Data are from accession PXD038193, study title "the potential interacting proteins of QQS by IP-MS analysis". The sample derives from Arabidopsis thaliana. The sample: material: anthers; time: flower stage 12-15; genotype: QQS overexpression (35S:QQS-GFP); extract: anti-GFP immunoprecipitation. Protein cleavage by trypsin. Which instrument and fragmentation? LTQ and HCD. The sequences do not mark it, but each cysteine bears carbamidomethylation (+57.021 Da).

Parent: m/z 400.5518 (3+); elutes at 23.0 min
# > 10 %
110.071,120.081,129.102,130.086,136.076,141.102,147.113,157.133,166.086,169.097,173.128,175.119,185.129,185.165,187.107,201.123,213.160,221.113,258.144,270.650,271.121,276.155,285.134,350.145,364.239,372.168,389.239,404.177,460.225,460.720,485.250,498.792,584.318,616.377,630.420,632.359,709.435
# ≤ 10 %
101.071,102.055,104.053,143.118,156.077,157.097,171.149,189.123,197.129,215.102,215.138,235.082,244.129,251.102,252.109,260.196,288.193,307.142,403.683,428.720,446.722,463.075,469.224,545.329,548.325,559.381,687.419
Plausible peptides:
- FHSPVSGVIEK 0.99
Mods: none
Elemental formula: C55H86N14O16
Precursor mass error: -0.9 ppm
Share of listed intensity explained: 29%
Cleavages seen: 8 of 10
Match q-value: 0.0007
Order not shown by the fragments: F1-H2, G7-V8
Annotation:
Imm-F: 120.08
y1-H2O: 129.10
y1: 147.11
Imm-H: 110.07
y1-NH3: 130.09
y6: 632.36
b3: 372.17
y3: 389.24
b2: 285.13
y2: 276.16
y2-H2O: 258.14
int VSG: 244.13
y5: 545.33
b4: 469.22
Imm-E: 102.06